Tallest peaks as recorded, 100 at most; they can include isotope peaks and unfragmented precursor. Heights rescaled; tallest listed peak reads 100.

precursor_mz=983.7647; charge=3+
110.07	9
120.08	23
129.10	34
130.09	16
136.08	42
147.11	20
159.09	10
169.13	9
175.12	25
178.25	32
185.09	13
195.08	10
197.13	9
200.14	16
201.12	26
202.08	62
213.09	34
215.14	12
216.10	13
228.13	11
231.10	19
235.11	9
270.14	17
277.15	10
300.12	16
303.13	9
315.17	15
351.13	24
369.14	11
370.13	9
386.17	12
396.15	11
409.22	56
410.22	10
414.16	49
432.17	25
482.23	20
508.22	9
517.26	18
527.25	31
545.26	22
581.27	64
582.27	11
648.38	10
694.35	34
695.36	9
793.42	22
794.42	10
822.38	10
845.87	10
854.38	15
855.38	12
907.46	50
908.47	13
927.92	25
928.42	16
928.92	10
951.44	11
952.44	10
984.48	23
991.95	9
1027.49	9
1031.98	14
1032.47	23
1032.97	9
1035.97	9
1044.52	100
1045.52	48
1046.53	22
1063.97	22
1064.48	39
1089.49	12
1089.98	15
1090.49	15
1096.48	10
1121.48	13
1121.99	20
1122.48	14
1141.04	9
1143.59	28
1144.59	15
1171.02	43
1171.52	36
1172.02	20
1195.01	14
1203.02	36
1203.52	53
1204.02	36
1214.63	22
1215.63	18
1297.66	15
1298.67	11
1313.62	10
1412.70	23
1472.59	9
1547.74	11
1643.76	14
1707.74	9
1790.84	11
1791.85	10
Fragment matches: 1044.52 (y9) | 581.27 (y5) | 202.08 (int(SN)) | 409.22 (y3) | 1203.52 (y21++ 13C) | 907.46 (y8) | 414.16 (b4-H2O) | 1045.52 (y9 13C) | 1171.02 (y21-CH4SO++) | 136.08 (Y immonium) | 1064.48 (y19++ 13C) | 1171.52 (y21-CH4SO++ 13C) | 1203.02 (y21++) | 1204.02 (y21++ 13C2) | 213.09 (b2-H2O) | 694.35 (y6) | 527.25 (b5-H2O) | 1143.59 (y10) | 432.17 (b4) | 175.12 (y1) | 927.92 (y16++) | 120.08 (F immonium) | 1032.47 (y19-CH4SO++ 13C) | 1412.70 (y13-CH4SO) | 545.26 (b5) | 793.42 (y7) | 1046.53 (y9 13C2) | 1214.63 (y11) | 1063.97 (y19++) | 1172.02 (y21-CH4SO++ 13C2) | 1121.99 (y20++ 13C) | 231.10 (b2) | 1215.63 (y11 13C) | 517.26 (a5) | 200.14 (int(NI-CO)) | 300.12 (b3-H2O) | 928.42 (y16++ 13C) | 1090.49 (y20-CH4SO++ 13C2) | 1144.59 (y10 13C) | 1089.98 (y20-CH4SO++ 13C) | 1297.66 (y12-CH4SO) | 315.17 (int(SNI)) | 854.38 (y15++) | 1122.48 (y20++ 13C2) | 1643.76 (y15-CH4SO) | 1031.98 (y19-CH4SO++) | 1121.48 (y20++) | 908.47 (y8 13C) | 216.10 (int(SQ)) | 1089.49 (y20-CH4SO++) | 1298.67 (y12-CH4SO 13C) | 582.27 (y5 13C) | 1790.84 (y16-CH4SO) | 228.13 (int(NI)) | 1547.74 (y14) | 410.22 (y3 13C) | 277.15 (int(IY)) | 822.38 (y15-CH4SO++) | 794.42 (y7 13C) | 845.87 (y15-NH3++) | 928.92 (y16++ 13C2) | 1791.85 (y16-CH4SO 13C) | 1027.49 (y9-NH3) | 303.13 (int(TSN)) | 695.36 (y6 13C) | 1032.97 (y19-CH4SO++ 13C2) | 110.07 (H immonium) | 991.95 (y17++) | 235.11 (int(SF))
Assignment: ETSNIYDGSQFC[Carbamidomethyl]ADM[Oxidation]AVHNVIGDSFR
Match confidence: 99%
Elemental formula: C124H185N35O45S2
Precursor error: +0.6 ppm
Share of listed intensity explained: 79%
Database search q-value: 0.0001
Residues whose order the peaks leave open: E1-T2, S3-N4, G8-S9, A13-M15, G22-D23, S24-F25

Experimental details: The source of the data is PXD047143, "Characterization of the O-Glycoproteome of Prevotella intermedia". The origin of the sample is Prevotella intermedia ATCC 25611 = DSM 20706. Recorded for this sample: strain: ATCC 25611. The proteins underwent trypsin digestion. Data were collected on Orbitrap Fusion Lumos.